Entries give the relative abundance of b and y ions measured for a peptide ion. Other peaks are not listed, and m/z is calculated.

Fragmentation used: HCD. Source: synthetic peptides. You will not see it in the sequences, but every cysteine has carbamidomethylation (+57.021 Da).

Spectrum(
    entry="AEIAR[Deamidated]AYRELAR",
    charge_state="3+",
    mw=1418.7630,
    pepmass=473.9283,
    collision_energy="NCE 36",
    mz=np.array([610.35, 553.81, 201.09, 175.12, 439.75, 488.28, 246.16, 518.29, 359.24, 404.23, 674.87, 314.17, 932.49, 807.45, 322.70, 878.48]),
    intensity=np.array([999, 949, 809, 559, 500, 200, 190, 190, 170, 130, 100, 80, 60, 40, 30, 30]),
    label=["y10++", "y9++", "b2+", "y1+", "y7++", "y4+", "y2+", "y8++", "y3+", "y6++", "y11++", "b3+", "b8+", "y6+", "y5++", "y7+"]
)

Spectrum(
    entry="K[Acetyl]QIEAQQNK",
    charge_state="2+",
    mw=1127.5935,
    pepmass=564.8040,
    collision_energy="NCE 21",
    mz=np.array([830.44, 299.17, 717.35, 412.26, 588.31, 541.30, 261.16, 389.21, 517.27, 958.50, 612.34, 740.39, 147.11, 868.45, 982.50]),
    intensity=np.array([999, 889, 529, 360, 290, 170, 150, 120, 100, 100, 90, 80, 70, 60, 40]),
    label=["y7+", "b2+", "y6+", "b3+", "y5+", "b4+", "y2+", "y3+", "y4+", "y8+", "b5+", "b6+", "y1+", "b7+", "b8+"]
)

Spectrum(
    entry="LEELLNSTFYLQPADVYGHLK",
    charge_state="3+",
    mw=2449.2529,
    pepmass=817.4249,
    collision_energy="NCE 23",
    mz=np.array([999.53, 926.97, 1104.57, 500.27, 243.13, 983.51, 372.18, 485.26, 869.94, 1040.05, 1096.04, 1210.60, 598.34, 826.43, 1240.67]),
    intensity=np.array([999, 461, 461, 384, 307, 307, 230, 154, 154, 154, 154, 154, 77, 77, 77]),
    label=["y9+", "y16++", "y19++", "y9++", "b2+", "y17++", "b3+", "b4+", "y15++", "y18++", "b19++", "b10+", "b5+", "y14++", "y11+"]
)

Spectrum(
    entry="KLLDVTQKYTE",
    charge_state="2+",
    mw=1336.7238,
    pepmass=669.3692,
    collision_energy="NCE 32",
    mz=np.array([249.11, 540.27, 798.47, 926.57, 355.27, 242.19, 470.30, 545.32, 569.37, 769.37, 1096.55, 148.06, 670.41, 983.47, 868.44, 595.84, 668.33, 1089.63, 1209.64, 412.17]),
    intensity=np.array([999, 620, 517, 482, 413, 379, 379, 379, 379, 379, 344, 310, 276, 276, 241, 207, 172, 172, 172, 103]),
    label=["y2+", "y4+", "b7+", "b8+", "b3+", "b2+", "b4+", "b9++", "b5+", "y6+", "y9+", "y1+", "b6+", "y8+", "y7+", "b10++", "y5+", "b9+", "y10+", "y3+"]
)

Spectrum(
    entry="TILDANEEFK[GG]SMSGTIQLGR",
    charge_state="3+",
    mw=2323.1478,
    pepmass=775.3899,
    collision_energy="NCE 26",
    mz=np.array([215.14, 1055.52, 831.47, 1049.54, 998.97, 744.44, 473.28, 232.14, 941.46, 586.37, 962.51, 443.25, 687.41, 1047.01, 175.12, 1291.68, 345.22, 514.29]),
    intensity=np.array([999, 779, 719, 559, 370, 360, 310, 230, 220, 210, 210, 190, 170, 170, 160, 160, 150, 120]),
    label=["b2+", "y18++", "y8+", "y10+", "y17++", "y7+", "y4+", "y2+", "y16++", "y5+", "y9+", "b4+", "y6+", "b18++", "y1+", "y11+", "y3+", "b5+"]
)

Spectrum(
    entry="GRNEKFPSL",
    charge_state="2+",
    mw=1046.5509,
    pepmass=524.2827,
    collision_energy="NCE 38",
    mz=np.array([316.19, 585.31, 732.38, 457.22, 219.13, 366.69, 415.22, 214.13, 328.17, 458.74, 463.26, 132.10, 293.16]),
    intensity=np.array([999, 919, 599, 470, 420, 380, 160, 130, 130, 90, 80, 60, 20]),
    label=["y3+", "b5+", "b6+", "b4+", "y2+", "b6++", "b7++", "b2+", "b3+", "b8++", "y4+", "y1+", "b5++"]
)

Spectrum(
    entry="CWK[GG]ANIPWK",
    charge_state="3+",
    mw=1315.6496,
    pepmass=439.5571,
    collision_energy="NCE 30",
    mz=np.array([430.24, 333.19, 147.11, 215.63, 774.34, 347.12, 543.33, 660.29, 728.41, 589.26, 387.67, 295.13, 485.78, 272.17, 330.65]),
    intensity=np.array([999, 250, 150, 120, 90, 80, 80, 70, 60, 40, 30, 20, 20, 10, 10]),
    label=["y3+", "y2+", "y1+", "y3++", "b5+", "b2+", "y4+", "b4+", "y6+", "b3+", "b5++", "b3++", "y7++", "y4++", "b4++"]
)